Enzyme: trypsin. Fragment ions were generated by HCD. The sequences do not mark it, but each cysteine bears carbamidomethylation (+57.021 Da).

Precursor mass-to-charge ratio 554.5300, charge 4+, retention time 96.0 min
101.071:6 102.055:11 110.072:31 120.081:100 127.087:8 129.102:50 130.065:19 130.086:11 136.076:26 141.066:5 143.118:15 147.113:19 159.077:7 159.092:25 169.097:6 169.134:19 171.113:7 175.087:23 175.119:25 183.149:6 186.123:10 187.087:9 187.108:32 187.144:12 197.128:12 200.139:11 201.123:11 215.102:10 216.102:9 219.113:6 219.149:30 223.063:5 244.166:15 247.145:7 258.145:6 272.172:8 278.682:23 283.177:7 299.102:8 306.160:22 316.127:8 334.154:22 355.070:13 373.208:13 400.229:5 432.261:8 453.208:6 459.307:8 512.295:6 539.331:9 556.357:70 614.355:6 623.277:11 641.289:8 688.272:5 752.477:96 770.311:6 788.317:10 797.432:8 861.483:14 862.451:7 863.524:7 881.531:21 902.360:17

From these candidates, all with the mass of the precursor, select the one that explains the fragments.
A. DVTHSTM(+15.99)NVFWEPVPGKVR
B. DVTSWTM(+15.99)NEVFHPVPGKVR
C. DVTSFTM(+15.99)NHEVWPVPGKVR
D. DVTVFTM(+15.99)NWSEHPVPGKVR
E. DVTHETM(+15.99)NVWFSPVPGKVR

DVTHSTM(+15.99)NVFWEPVPGKVR, choice A. Looking at matched b and y ions, we get 12 for A, 8 for B, 8 for C, 8 for D and 9 for E.

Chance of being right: 0.99
Ion assignments:
102.055: immonium E
110.072: immonium H
120.081: immonium F
159.092: immonium W
169.134: internal-PV-CO
175.119: y1
186.123: y5 3+
187.108: a2
197.128: internal-PV
201.123: internal-VT
215.102: b2
219.149: y6 3+
247.145: internal-VF
278.682: y5 2+
283.177: internal-PGK
306.160: internal-FW-CO
316.127: internal-WE
334.154: internal-FW
432.261: y8-H2O 2+
453.208: b4
459.307: y4
539.331: y5-NH3
556.357: y5
623.277: b6-H2O
641.289: b6
752.477: y7
770.311: b7-H2O
788.317: b7
902.360: b8